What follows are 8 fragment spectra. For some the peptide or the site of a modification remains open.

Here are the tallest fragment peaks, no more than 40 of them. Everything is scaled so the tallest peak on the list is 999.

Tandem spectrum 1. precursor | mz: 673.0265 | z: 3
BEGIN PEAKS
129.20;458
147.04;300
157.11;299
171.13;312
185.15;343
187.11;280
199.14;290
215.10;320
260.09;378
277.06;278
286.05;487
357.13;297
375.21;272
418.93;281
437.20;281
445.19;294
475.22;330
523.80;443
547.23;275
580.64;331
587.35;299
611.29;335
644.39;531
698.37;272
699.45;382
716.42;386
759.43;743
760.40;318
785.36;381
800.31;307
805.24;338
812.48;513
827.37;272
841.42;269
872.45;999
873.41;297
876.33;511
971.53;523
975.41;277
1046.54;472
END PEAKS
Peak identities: 147.04 [y1+ +K] | 260.09 [y2+ +L] | 375.21 [y3+ +D] | 587.35 [y5+ +LV] | 644.39 [y6+ +G] | 759.43 [y7+ +D] | 872.45 [y8+ +L] | 437.20 [y8++] | 971.53 [y9+ +V] | 876.33 [b8+] | 975.41 [b9+ +V] | 1046.54 [b10+ +A] | 523.80 [b10++] | 357.13 [y3-H2O+] | 698.37 [b7-H2O+] | 760.40 [y7+ isotope] | 873.41 [y8+ isotope]
Assignment: TKGNSEVC(cam)VAVLDGLVDLK (99%)
Intensity explained: 48%; Observed mass: 2016.058 Da

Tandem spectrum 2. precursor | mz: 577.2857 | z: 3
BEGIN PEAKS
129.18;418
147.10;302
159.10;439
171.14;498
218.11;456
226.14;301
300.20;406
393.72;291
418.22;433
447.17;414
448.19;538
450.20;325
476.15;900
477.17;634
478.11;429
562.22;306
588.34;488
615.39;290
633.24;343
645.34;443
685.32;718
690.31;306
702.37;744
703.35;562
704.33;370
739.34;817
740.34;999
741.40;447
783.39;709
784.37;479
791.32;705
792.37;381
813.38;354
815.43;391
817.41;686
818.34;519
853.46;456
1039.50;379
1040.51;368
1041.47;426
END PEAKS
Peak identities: 147.10 [y1+ +K] | 702.37 [y6+] | 476.15 [b4+] | 129.18 [y1-H2O+]
Assignment: FNTLEGDNHIEAELK (45%); or SIEDLSTNEVYIM(ox)AK with an M+1 precursor (10%)
More than one peptide fits the precursor and some of the fragments.
Observed mass: 1728.835 Da

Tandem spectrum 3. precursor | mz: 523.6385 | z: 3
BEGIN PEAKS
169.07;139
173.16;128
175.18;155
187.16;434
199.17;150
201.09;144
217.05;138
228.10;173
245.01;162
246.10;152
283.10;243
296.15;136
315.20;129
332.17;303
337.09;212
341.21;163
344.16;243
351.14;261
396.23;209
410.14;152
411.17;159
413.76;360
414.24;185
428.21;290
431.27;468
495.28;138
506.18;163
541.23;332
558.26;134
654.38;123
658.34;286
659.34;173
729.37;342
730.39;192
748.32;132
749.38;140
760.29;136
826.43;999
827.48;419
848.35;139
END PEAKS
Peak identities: 332.17 [y3+ +GQK] | 431.27 [y4+ +V] | 658.34 [y6+ +NI] | 729.37 [y7+ +A] | 826.43 [y8+ +P] | 413.76 [y8++] | 228.10 [b3-H2O+] | 341.21 [b4-H2O+] | 541.23 [b6-H2O+] | 654.38 [b7-H2O+] | 730.39 [y7+ isotope] | 827.48 [y8+ isotope]
Assignment: SGTLISIAPANIVGQK (90%)
Intensity explained: 46%; Observed mass: 1567.894 Da

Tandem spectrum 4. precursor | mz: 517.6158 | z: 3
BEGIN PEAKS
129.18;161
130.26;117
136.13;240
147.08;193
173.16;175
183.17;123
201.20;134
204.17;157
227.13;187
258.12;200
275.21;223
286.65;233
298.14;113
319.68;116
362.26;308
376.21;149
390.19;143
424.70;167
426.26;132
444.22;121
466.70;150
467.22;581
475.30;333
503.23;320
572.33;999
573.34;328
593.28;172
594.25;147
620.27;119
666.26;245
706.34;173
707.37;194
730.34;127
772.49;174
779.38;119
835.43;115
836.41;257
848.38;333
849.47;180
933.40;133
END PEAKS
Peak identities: 147.08 [y1+ +K] | 275.21 [y2+ +Q] | 362.26 [y3+ +S] | 475.30 [y4+ +L] | 572.33 [y5+ +P] | 286.65 [y5++] | 772.49 [y7+ +SL] | 593.28 [y10++ +HYL] | 503.23 [b4+] | 666.26 [b5+ +Y] | 779.38 [b6+ +L] | 390.19 [b6++] | 258.12 [y2-NH3+] | 848.38 [b7-H2O+] | 424.70 [b7-H2O++] | 201.20 [a2+] | 136.13 [imm Y] | 573.34 [y5+ isotope] | 849.47 [b7-H2O+ isotope]
Assignment: IDHHYLSLPLSQK (99%)
Intensity explained: 59%; Observed mass: 1549.826 Da

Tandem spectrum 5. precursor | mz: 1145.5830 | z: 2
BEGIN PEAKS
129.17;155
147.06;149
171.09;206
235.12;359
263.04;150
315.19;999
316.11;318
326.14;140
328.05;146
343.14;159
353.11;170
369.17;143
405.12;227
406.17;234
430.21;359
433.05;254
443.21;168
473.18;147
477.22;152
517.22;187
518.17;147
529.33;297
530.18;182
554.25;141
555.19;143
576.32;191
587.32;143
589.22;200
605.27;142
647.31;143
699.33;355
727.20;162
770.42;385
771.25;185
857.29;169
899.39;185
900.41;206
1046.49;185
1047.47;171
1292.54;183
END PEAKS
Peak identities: 147.06 [y1+ +K] | 406.17 [y4+ +SGD] | 477.22 [y5+ +A] | 576.32 [y6+ +V] | 647.31 [y7+ +A] | 328.05 [b3+ +KQA] | 443.21 [b4+ +D] | 129.17 [y1-H2O+]
Assignment: KQADAVLSAALEAIM(ox)DAVASGDK (90%)
Intensity explained: 15%; Observed mass: 2289.151 Da

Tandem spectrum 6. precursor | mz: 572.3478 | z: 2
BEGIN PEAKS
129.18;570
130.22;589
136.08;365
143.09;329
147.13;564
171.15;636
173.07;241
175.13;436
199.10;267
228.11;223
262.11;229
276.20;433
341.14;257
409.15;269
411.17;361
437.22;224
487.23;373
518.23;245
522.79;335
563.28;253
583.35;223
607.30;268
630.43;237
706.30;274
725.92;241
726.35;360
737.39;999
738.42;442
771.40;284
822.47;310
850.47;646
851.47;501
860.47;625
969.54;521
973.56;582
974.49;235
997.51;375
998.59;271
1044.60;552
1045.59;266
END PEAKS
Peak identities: 147.13 [y1+ +K] | 860.47 [y7+] | 973.56 [y8+ +I] | 487.23 [y8++] | 1044.60 [y9+ +A] | 522.79 [y9++] | 171.15 [b2+ +VA] | 737.39 [b7+] | 850.47 [b8+ +L] | 997.51 [b9+ +F] | 276.20 [y2-H2O+] | 518.23 [y4-H2O+] | 771.40 [y6-H2O+] | 143.09 [a2+] | 563.28 [parent-H2O++] | 738.42 [b7+ isotope] | 974.49 [y8+ isotope] | 998.59 [b9+ isotope] | 1045.59 [y9+ isotope]
Assignment: VAIARPELFK (99%)
Intensity explained: 55%; Observed mass: 1142.681 Da

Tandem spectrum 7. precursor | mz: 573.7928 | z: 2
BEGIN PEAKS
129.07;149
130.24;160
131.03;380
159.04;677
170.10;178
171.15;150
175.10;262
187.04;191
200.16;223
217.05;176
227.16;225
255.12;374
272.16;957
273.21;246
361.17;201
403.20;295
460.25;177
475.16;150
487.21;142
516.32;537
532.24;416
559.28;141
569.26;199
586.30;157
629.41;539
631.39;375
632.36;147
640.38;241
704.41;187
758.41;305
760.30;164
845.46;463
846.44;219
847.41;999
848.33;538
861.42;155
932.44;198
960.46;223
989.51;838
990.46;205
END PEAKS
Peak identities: 361.17 [y3+ +VDK] | 475.16 [y4+ +N] | 532.24 [y5+ +G] | 631.39 [y6+ +V] | 760.30 [y7+ +E] | 847.41 [y8+ +S] | 960.46 [y9+ +I] | 516.32 [b4+] | 129.07 [y1-H2O+] | 272.16 [a2+] | 632.36 [y6+ isotope] | 848.33 [y8+ isotope]
Assignment: WISEVGNVDK (99%)
Intensity explained: 39%; Observed mass: 1145.571 Da

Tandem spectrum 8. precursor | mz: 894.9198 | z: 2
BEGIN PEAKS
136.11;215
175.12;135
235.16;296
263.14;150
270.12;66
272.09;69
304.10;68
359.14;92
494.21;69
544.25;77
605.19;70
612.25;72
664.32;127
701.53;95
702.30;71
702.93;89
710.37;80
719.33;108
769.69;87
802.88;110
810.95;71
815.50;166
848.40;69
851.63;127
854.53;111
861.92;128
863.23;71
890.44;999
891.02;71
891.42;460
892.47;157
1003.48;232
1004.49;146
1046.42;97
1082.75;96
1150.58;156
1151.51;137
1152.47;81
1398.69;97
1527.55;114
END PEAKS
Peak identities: 175.12 [y1+ +R] | 664.32 [y6+] | 890.44 [y8+ +PE] | 1003.48 [y9+ +L] | 1150.58 [y10+ +F] | 263.14 [b2+ +YV] | 1527.55 [b13+] | 235.16 [a2+] | 1004.49 [y9+ isotope] | 1151.51 [y10+ isotope]
Assignment: YVESC(cam)FLPEMLASSR (99%)
Intensity explained: 43%; Observed mass: 1787.825 Da

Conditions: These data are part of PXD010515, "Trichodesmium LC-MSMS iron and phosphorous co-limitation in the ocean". The sample comes from Trichodesmium erythraeum IMS101. Trichodesmium erythraeum IMS101 was grown under replete, iron-limited, phosphorus-limited and Fe/P co-limited conditions. Cell lines had been selected under 380 or 750 ppm CO2 for about 7 years. The study compares label-free proteomes across nutrient and CO2 treatments with three biological replicates each. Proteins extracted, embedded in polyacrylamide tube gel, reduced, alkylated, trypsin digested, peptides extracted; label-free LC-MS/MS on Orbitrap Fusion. Recorded for this sample: strain: IMS101. The protease used was trypsin. The mass spectrometer used for acquisition was Orbitrap Fusion. MS2 resolution: low (0.5 m/z tolerance).